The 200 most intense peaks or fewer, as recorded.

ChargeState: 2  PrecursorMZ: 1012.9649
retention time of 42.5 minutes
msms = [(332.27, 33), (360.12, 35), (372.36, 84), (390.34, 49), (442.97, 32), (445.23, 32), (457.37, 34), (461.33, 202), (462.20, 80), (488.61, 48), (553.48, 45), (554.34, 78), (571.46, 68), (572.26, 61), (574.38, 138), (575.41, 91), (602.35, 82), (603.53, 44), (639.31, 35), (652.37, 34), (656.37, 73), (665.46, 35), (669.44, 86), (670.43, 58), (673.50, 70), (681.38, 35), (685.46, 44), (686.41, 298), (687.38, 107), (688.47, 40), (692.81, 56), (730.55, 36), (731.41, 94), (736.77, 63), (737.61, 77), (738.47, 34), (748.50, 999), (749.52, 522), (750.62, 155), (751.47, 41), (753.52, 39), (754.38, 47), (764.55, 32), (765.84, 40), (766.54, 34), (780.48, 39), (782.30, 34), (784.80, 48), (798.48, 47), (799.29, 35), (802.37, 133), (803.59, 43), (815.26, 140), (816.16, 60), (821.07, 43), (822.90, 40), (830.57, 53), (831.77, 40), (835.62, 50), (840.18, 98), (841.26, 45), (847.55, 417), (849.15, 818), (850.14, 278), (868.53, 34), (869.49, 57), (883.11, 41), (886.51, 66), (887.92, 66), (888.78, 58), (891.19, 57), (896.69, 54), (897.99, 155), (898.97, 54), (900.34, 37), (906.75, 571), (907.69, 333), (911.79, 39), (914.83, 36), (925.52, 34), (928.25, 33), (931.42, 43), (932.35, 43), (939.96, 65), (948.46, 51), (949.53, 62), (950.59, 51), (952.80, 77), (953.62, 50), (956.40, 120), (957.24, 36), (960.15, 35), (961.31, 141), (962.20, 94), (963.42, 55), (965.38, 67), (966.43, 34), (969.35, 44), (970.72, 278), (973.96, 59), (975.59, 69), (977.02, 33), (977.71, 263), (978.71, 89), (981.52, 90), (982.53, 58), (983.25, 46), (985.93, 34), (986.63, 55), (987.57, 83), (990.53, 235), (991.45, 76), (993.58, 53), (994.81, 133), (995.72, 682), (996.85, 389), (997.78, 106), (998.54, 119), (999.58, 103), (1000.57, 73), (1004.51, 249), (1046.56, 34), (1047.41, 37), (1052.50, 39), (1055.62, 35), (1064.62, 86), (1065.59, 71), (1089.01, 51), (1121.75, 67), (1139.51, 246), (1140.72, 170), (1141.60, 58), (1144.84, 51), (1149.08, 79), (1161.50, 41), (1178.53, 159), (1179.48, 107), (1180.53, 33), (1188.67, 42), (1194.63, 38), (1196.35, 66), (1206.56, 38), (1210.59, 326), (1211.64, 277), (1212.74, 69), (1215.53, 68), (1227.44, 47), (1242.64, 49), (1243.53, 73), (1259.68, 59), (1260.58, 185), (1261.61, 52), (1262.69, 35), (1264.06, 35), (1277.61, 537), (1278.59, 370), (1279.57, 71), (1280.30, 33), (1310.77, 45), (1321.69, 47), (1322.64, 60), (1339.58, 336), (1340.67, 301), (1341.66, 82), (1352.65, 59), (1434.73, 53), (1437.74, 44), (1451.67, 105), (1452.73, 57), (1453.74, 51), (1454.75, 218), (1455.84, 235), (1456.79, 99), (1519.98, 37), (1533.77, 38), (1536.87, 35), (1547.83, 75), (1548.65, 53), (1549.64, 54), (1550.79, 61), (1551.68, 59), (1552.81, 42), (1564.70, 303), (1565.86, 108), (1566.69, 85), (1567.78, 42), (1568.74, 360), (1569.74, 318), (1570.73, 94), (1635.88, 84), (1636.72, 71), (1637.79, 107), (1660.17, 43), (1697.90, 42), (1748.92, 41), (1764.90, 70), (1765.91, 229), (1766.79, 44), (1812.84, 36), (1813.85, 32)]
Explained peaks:
y3+ 390.34
y4+ 461.33
y5+ 574.38
y6+ 748.50
y7+ 847.55
y9+ 1139.51
y10+ 1210.59
y11+ 1339.58
y12+ 1454.75
y13+ 1568.74
y14++ 849.15
y15++ 906.75
b4+ 457.37
b5+ 571.46
b6+ 686.41
b7+ 815.26
b8+ 886.51
b10+ 1178.53
b11+ 1277.61
b12+ 1451.67
b13+ 1564.70
b14+ 1635.88
b15+ 1764.90
y6-NH3+ 731.41
y11-H2O+ 1321.69
y13-H2O+ 1550.79
b5-NH3+ 554.34
b6-NH3+ 669.44
b7-NH3+ 798.48
b8-NH3+ 869.49
b9-NH3+ 998.54
b10-NH3+ 1161.50
b11-H2O+ 1259.68
b11-NH3+ 1260.58
y4+ 13C 462.20
b6+ 13C 687.38
y6+ 13C 749.52
b7+ 13C 816.16
b10+ 13C 1179.48
y10+ 13C 1211.64
b11-NH3+ 13C 1261.61
b11+ 13C 1278.59
y11+ 13C 1340.67
b12+ 13C 1452.73
y12+ 13C 1455.84
b13+ 13C 1565.86
y13+ 13C 1569.74
b14+ 13C 1636.72
Peptide matches: {"NVDKNDEAEYVC(+71.04)IAENK": 0.90}
Modified residues: propionamide on C12 | Calculated monoisotopic mass: 2023.9157 Da | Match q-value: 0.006 | Observed mass: 2023.915 Da | Stretches of unproven order: N1-V2, E9-Y10, N16-K17

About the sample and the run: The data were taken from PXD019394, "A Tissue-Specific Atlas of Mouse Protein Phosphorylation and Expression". Organism of origin: Mus musculus. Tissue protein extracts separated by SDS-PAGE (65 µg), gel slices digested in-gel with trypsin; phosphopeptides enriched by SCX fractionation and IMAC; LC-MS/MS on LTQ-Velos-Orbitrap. Peptides were generated by digestion with trypsin. The data were collected using CID fragmentation. MS2 resolution: low (0.5 m/z tolerance).